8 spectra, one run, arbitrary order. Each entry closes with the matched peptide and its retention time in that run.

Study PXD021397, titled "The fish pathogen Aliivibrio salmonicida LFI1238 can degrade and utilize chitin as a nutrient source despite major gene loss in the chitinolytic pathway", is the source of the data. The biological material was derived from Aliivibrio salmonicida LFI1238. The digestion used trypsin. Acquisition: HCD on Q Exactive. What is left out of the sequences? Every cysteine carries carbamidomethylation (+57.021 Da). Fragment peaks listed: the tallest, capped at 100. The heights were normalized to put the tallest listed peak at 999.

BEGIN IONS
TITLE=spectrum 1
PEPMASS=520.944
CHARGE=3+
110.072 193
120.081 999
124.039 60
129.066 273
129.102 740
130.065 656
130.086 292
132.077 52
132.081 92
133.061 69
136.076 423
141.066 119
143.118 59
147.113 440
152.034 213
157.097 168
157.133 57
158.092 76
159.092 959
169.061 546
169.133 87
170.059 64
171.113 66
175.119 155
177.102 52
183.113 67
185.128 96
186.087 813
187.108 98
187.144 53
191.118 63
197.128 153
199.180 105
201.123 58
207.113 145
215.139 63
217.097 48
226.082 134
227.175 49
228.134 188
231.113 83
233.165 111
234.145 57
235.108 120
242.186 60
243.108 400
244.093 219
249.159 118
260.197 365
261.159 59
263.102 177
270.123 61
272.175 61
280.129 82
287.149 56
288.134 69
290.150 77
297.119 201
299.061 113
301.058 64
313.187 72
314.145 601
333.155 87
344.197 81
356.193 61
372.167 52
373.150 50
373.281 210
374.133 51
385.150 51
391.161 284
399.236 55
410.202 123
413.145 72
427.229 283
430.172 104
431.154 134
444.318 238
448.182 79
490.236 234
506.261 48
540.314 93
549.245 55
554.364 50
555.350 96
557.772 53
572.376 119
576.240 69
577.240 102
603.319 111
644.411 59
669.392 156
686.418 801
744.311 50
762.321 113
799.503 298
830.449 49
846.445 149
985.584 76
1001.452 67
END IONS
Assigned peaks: imm. F (120.081); y1-H2O (129.102); y1-NH3 (130.086); y1 (147.113); internal AL-CO (157.133); a2 (158.092); imm. W (159.092); b2-NH3 (169.061); internal AL (185.128); b2 (186.087); y3 2+ (187.144); internal LL-CO (199.180); internal LL (227.175); internal LN (228.134); internal FD-CO (235.108); y2-H2O (242.186); internal NQ (243.108); internal DQ (244.093); y2 (260.197); internal FD (263.102); internal QAL (313.187); internal NQA (314.145); b3 (333.155); internal LNQ (356.193); y3 (373.281); internal QFD (391.161); internal LNQA (427.229); b4-H2O (430.172); b4-NH3 (431.154); y4 (444.318); b4 (448.182); y5-NH3 (555.350); y5 (572.376); b5 (576.240); internal FDQW (577.240); y6-NH3 (669.392); y6 (686.418); b6-H2O (744.311); b6 (762.321); y7 (799.503); y8 (985.584)
Plausible peptides:
* GQFDQWLNQALLK (confidence 99%)
Elution time: 53.7 minutes

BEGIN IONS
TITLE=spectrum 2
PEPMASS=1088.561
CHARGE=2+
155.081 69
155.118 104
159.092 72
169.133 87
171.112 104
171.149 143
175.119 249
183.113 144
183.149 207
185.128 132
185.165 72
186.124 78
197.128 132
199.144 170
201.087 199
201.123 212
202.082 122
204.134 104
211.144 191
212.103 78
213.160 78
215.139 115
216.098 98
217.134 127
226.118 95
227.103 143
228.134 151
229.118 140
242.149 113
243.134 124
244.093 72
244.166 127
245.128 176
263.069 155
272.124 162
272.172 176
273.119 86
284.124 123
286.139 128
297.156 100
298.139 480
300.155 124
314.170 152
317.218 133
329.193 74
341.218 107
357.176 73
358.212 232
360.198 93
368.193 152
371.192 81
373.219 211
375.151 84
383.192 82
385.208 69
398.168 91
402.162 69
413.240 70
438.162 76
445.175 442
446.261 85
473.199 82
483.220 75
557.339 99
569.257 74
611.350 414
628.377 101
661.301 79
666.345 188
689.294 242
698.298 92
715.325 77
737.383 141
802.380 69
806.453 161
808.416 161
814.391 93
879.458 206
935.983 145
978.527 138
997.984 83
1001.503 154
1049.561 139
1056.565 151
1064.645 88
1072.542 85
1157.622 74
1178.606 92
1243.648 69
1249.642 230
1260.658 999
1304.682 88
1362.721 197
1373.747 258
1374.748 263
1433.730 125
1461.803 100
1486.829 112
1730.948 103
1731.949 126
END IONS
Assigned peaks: y2-H2O (186.124); b2 (202.082); y2 (204.134); b3 (273.119); y3 (317.218); b4 (402.162); y4 (446.261); b5 (473.199); b6-NH3 (569.257); y6 (666.345); b7-NH3 (698.298); b7 (715.325); y7 (737.383); y8 (808.416); b8 (814.391); y9 (879.458); y10 (978.527); y11 (1049.561); y12 (1178.606); y13 (1249.642); y14 (1362.721); y15 (1461.803)
Plausible peptides:
* SNAEALEVIAEAVAAAGYELGK (confidence 99%)
Elution time: 75.9 minutes

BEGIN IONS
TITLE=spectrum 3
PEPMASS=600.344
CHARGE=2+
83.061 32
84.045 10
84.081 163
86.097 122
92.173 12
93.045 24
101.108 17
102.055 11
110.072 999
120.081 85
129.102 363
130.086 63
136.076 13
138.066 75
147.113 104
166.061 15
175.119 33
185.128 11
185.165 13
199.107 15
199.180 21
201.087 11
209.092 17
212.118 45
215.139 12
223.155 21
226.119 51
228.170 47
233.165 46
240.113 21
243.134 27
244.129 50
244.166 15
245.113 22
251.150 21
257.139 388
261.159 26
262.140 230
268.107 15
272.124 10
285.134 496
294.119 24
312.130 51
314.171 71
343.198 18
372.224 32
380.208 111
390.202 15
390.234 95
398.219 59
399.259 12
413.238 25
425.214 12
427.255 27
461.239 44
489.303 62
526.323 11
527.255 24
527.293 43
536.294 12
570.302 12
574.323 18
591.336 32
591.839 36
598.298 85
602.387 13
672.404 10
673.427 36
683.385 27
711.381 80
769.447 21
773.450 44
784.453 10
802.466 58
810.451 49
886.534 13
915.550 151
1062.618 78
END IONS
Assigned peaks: imm. E-H2O (84.045); imm. K-NH3 (84.081); imm. L/I (86.097); imm. K (101.108); imm. E (102.055); imm. H (110.072); imm. F (120.081); y1-H2O (129.102); y1-NH3 (130.086); y1 (147.113); internal AI (185.128); internal EA (201.087); internal IE-CO (215.139); internal VK (228.170); internal FI-CO (233.165); internal IE (243.134); y2-H2O (244.129); y2-NH3 (245.113); a2 (257.139); internal FI (261.159); y2 (262.140); b2 (285.134); internal IEA (314.171); internal VKD (343.198); y3-H2O (372.224); b3-H2O (380.208); internal FIE (390.202); y3 (390.234); b3 (398.219); internal EAIV (413.238); internal IEAI (427.255); internal FIEA (461.239); y4 (489.303); b9 2+ (527.293); a5 (570.302); precursor-H2O 2+ (591.336); precursor-H2O 2+ M+1 (591.839); b5 (598.298); y5 (602.387); y6 (673.427); a6 (683.385); b6 (711.381); y7-H2O (784.453); y7 (802.466); b7 (810.451); y8 (915.550); y9 (1062.618)
Plausible peptides:
* HFIEAIVKDK (confidence 99%)
Likely interfering peptide: SSHITIVVADR, charge 2, m/z 599.33; its peaks: y1 (175.119); b3 (312.130); b4 (425.214); y6 (672.404); y7 (773.450); y8 (886.534)
Elution time: 18.8 minutes

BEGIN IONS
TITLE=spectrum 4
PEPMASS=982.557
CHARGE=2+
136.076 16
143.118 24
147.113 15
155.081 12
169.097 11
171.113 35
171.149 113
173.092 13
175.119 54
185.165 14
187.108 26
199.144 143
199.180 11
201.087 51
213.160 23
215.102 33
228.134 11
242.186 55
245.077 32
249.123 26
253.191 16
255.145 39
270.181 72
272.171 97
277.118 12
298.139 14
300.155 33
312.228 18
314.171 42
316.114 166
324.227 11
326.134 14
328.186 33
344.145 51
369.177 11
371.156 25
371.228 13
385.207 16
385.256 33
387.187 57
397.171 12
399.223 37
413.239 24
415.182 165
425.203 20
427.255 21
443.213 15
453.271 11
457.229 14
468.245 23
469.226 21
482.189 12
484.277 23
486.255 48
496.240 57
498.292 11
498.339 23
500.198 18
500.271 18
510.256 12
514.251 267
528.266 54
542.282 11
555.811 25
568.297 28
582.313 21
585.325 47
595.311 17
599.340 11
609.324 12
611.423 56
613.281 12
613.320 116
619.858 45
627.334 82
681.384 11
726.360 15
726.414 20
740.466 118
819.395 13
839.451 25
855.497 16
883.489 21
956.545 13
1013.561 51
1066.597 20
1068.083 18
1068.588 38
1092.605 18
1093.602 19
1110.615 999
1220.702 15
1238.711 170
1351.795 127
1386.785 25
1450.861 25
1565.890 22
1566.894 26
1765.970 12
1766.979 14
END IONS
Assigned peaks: internal VA-CO (143.118); internal PG (155.081); internal VA (171.113); a2 (171.149); internal AE-CO (173.092); y1 (175.119); internal VL-CO (185.165); internal DV-CO (187.108); b2 (199.144); internal AE (201.087); internal VL (213.160); internal DV (215.102); a3 (242.186); internal ED (245.077); y2-NH3 (255.145); b3 (270.181); y2 (272.171); internal VAE (300.155); internal AED (316.114); internal LLP (324.227); internal EDV-H2O (326.134); internal DVL (328.186); internal EDV (344.145); internal PGTD (371.156); a4 (371.228); y3 (385.256); b4 (399.223); internal VAED (415.182); internal EDVL (457.229); a5 (486.255); b5-H2O (496.240); y4 (498.339); internal PGTDE (500.198); b5 (514.251); y10 2+ (555.811); a6 (585.325); b6-H2O (595.311); y5 (611.423); internal PGTDEI (613.281); b6 (613.320); y11 2+ (619.858); y6 (740.466); y15-NH3 2+ (839.451); y7 (855.497); y16 2+ (883.489); y8 (956.545); y9 (1013.561); y10 (1110.615); y11-H2O (1220.702); y11 (1238.711); y12 (1351.795); y13 (1450.861); y14 (1565.890); y14 M+1 (1566.894); y16 (1765.970); y16 M+1 (1766.979)
Plausible peptides:
* VVAEDVLKPGTDEILLPR (confidence 99%)
Elution time: 40.2 minutes

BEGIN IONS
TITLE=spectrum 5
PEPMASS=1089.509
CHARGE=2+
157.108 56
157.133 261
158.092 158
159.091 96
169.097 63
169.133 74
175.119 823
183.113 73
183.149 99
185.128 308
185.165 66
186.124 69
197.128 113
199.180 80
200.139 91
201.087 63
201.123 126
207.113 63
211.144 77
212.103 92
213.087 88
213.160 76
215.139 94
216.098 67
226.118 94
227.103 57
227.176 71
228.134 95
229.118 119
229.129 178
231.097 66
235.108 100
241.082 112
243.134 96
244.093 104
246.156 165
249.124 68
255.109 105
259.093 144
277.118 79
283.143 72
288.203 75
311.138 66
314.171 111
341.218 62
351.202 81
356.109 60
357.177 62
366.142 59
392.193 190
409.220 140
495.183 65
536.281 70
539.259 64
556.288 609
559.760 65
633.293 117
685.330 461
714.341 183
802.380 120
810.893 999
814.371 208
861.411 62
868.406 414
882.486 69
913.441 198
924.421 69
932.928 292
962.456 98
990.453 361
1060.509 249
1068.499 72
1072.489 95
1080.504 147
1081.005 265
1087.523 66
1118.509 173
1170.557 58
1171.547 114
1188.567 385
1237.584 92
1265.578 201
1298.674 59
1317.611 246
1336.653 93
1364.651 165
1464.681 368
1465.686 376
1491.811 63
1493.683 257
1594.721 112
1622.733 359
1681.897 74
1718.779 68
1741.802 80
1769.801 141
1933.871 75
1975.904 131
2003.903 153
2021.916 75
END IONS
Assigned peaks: y1-H2O (157.108); a2 (157.133); y1-NH3 (158.092); y1 (175.119); b2 (185.128); internal VE-CO (201.123); internal YA-CO (207.113); internal LE-CO (215.139); internal VE (229.118); y2-NH3 (229.129); internal EE-CO (231.097); internal YA (235.108); internal EE-H2O (241.082); internal LE (243.134); y2 (246.156); internal FE-CO (249.124); internal EE (259.093); internal FE (277.118); internal FY-CO (283.143); internal FY (311.138); b3 (314.171); y3-NH3 (392.193); y3 (409.220); y4-NH3 (539.259); y4 (556.288); b9 2+ (559.760); b10 2+ (633.293); y5 (685.330); b6 (714.341); y12-NH3 2+ (802.380); y12 2+ (810.893); y6 (814.371); b7 (861.411); y13 2+ (868.406); y7 (913.441); y14-NH3 2+ (924.421); y14 2+ (932.928); a8 (962.456); b8 (990.453); y8 (1060.509); precursor-H2O 2+ (1080.504); precursor-NH3 2+ (1081.005); b9 (1118.509); y9-H2O (1170.557); y9-NH3 (1171.547); y9 (1188.567); a10 (1237.584); b10 (1265.578); y10 (1317.611); a11 (1336.653); b11 (1364.651); y11 (1464.681); a12 (1465.686); b12 (1493.683); b13 (1622.733); y13-NH3 (1718.779); a14 (1741.802); b14 (1769.801); a16 (1975.904); b16 (2003.903)
Plausible peptides:
* ALEEDRFEQFVEEFYAR (confidence 99%)
Elution time: 54.3 minutes

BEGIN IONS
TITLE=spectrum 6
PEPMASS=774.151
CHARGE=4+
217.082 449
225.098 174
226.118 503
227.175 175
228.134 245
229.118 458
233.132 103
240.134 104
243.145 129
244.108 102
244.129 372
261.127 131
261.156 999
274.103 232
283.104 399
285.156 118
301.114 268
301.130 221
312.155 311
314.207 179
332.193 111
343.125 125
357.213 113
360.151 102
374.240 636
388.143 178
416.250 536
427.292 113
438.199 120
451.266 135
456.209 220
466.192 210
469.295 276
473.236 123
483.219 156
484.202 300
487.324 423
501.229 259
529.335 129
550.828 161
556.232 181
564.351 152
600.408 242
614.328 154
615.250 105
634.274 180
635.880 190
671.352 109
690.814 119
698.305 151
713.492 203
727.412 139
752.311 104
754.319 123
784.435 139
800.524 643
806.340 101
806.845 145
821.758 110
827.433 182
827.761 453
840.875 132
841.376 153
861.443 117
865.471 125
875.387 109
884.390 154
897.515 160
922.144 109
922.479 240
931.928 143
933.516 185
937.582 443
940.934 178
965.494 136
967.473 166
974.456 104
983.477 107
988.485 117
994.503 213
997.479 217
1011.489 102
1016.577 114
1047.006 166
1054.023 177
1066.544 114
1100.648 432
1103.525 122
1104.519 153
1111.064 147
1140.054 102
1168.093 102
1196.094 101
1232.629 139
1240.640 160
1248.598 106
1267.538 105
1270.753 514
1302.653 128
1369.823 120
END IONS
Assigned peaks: internal AVG (228.134); y2-H2O (243.145); y2-NH3 (244.129); y2 (261.156); internal SEG (274.103); internal EGN-H2O (283.104); internal GNL (285.156); internal EGN (301.114); b3-H2O (312.155); internal SLI (314.207); y3-NH3 (357.213); internal SSNA (360.151); y3 (374.240); internal SLII (427.292); internal HSLI (451.266); y8 2+ (469.295); a5 (473.236); b5-H2O (483.219); b5-NH3 (484.202); y4 (487.324); b5 (501.229); y9 2+ (550.828); y5 (600.408); y11 2+ (635.880); y6 (713.492); y7 (800.524); y22 3+ (827.433); y22 3+ M+1 (827.761); y25 3+ (922.144); y25 3+ M+1 (922.479); b18-H2O 2+ (931.928); y17 2+ (933.516); y8 (937.582); b18 2+ (940.934); b19 2+ (997.479); y9 (1100.648); y22 2+ (1240.640); y11 (1270.753); y12 (1369.823)
Plausible peptides:
* ISEGNLSQDFHHSSNAVGIYHSLIILNK (confidence 99%)
Elution time: 35.4 minutes

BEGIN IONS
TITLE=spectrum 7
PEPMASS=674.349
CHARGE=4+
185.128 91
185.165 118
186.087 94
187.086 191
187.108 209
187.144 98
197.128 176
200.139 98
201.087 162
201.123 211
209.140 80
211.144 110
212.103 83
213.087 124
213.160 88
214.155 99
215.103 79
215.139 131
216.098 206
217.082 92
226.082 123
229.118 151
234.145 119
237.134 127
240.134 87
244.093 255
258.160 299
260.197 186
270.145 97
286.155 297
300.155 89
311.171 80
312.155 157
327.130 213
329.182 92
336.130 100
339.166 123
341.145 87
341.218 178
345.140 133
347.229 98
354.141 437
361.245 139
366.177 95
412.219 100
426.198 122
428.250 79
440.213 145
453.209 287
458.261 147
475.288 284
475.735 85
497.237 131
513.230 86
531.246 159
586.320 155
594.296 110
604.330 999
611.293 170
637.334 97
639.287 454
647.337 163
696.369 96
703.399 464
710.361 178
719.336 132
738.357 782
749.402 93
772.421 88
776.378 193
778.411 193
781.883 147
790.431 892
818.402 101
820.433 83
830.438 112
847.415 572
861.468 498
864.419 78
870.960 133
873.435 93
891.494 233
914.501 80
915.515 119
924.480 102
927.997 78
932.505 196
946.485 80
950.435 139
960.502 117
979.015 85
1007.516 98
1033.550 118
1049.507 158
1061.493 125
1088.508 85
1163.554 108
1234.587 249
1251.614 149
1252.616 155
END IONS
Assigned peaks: internal NA (186.087); internal SV (187.108); internal TI-CO (187.144); internal VP (197.128); internal AK (200.139); internal AE (201.087); internal VT (201.123); internal HV-CO (209.140); internal PD (213.087); internal DV (215.103); internal TI (215.139); internal NT (216.098); internal SE (217.082); internal EN-H2O (226.082); internal EV (229.118); internal HV (237.134); internal EN (244.093); a2 (258.160); y2 (260.197); b2 (286.155); internal AEV (300.155); internal KAE-H2O (311.171); internal VPD (312.155); internal ENT-H2O (327.130); internal KAE (329.182); internal SEH-H2O (336.130); internal ENT (345.140); internal SEH (354.141); y3 (361.245); internal EHV (366.177); internal PDVN (426.198); internal KAEV (428.250); internal SEHV (453.209); y4-NH3 (458.261); y4 (475.288); internal PDVNA (497.237); y5-H2O (586.320); y5 (604.330); a5 (611.293); b5 (639.287); y6 (703.399); a6 (710.361); b6 (738.357); y7-H2O (772.421); b14 2+ (781.883); y7 (790.431); y8 (861.468); b16-NH3 2+ (873.435); y9-H2O (914.501); y9 (932.505); b8 (950.435); y19 2+ (979.015); y10 (1033.550); b9 (1049.507); b10 (1163.554); b11 (1234.587)
Plausible peptides:
* VWSEHVPDVNAKAEVTAASVENTIK (confidence 99%)
Elution time: 33.2 minutes

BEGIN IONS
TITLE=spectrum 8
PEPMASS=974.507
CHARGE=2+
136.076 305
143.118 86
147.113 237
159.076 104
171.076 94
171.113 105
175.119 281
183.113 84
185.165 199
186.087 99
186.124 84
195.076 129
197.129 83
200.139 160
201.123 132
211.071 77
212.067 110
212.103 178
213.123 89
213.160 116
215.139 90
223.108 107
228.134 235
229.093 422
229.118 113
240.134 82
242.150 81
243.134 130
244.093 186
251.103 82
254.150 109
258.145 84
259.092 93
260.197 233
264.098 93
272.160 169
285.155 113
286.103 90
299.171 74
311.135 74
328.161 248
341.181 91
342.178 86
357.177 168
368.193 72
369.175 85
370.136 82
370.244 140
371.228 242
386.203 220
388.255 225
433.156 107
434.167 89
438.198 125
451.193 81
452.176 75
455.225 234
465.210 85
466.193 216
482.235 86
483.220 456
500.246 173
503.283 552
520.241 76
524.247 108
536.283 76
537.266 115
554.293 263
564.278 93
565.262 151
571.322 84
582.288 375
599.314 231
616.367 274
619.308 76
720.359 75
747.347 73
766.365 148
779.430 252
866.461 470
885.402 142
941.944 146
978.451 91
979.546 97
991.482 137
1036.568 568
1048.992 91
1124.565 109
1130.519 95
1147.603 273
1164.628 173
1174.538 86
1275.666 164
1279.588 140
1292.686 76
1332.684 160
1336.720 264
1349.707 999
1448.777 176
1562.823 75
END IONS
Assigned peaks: imm. Y (136.076); internal GI-CO (143.118); y1 (147.113); b2 (159.076); internal GI (171.113); internal LS-H2O (183.113); internal GQ (186.087); internal IN-CO (200.139); internal LS (201.123); internal SY-CO (223.108); internal IN (228.134); internal NN (229.093); internal ID (229.118); internal GLS-H2O (240.134); internal QL (242.150); internal DQ (244.093); internal SY (251.103); b3-H2O (254.150); internal GLS (258.145); y2 (260.197); b3 (272.160); internal GIN (285.155); internal QGL (299.171); internal NNV (328.161); internal INN (342.178); internal IDQ (357.177); b4-H2O (368.193); b4-NH3 (369.175); y3-H2O (370.244); y3-NH3 (371.228); b4 (386.203); y3 (388.255); b5-H2O (482.235); b5-NH3 (483.220); b5 (500.246); y4 (503.283); internal YIDQ (520.241); a6 (571.322); b6-NH3 (582.288); b6 (599.314); y5 (616.367); y6 (779.430); y7 (866.461); y8 (979.546); y9 (1036.568); y10-NH3 (1147.603); y10 (1164.628); y11-NH3 (1275.666); y11 (1292.686); y12-NH3 (1332.684); y12 (1349.707); y13 (1448.777); y14 (1562.823)
Plausible peptides:
* TGINNVGQQGLSYIDQLK (confidence 99%)
Elution time: 41.7 minutes